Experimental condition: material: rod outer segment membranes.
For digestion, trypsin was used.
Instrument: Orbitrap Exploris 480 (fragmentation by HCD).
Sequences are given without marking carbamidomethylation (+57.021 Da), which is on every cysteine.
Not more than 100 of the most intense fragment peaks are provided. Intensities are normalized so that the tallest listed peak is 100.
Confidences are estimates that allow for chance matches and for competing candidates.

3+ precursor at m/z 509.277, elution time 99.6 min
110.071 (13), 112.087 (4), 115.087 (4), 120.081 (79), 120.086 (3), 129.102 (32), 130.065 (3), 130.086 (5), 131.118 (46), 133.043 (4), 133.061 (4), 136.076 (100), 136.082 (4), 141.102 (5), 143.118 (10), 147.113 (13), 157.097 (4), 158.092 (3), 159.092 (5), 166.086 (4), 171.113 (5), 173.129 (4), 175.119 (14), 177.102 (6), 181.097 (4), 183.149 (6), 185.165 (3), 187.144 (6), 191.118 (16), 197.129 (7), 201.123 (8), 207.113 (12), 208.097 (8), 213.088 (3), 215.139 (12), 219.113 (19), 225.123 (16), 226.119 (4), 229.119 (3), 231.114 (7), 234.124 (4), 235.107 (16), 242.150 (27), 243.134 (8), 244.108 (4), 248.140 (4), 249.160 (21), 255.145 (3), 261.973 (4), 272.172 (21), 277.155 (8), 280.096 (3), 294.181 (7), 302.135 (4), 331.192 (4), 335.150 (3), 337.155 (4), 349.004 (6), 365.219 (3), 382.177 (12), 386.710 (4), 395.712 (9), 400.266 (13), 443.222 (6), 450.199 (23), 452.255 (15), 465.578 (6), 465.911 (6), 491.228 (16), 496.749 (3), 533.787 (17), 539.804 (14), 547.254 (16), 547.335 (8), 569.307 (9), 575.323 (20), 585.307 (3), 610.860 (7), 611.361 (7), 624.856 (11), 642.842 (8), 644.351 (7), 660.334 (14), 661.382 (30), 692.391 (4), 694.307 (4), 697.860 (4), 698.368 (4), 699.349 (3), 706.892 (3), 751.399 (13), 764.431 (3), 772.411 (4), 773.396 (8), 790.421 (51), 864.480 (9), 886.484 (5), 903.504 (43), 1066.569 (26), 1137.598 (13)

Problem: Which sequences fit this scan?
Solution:
  LQFAYLENFKPR, probability 99%

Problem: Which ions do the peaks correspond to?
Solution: imm(R-NH3) 112.087, imm(F) 120.081, imm(Y) 136.076, y1-NH3 158.092, y1 175.119, int FA-CO 191.118, int AY-CO 207.113, int LE-CO 215.139, int FA 219.113, b2-NH3 225.123, int AY 235.107, b2 242.150, int LE 243.134, int YL-CO 249.160, y2-NH3 255.145, y2 272.172, int YL 277.155, y5++ 331.192, int FAY 382.177, y6-H2O++ 386.710, y6++ 395.712, y3 400.266, y7++ 452.255, y8++ 533.787, y4 547.335, y9++ 569.307, y10++ 642.842, y5-NH3 644.351, y5 661.382, y11-H2O++ 697.860, y11-H2O++ M+1 698.368, y6-H2O 772.411, y6-NH3 773.396, y6 790.421, y7-NH3 886.484, y7 903.504, y8 1066.569, y9 1137.598

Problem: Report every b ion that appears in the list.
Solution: b2.

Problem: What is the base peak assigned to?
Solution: Identity of m/z 136.076: imm(Y) - the immonium ion of tyrosine.

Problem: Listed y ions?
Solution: y1, y2, y3, y4, y5, y6, y7, y8, y9 and y10.

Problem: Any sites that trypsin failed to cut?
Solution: No.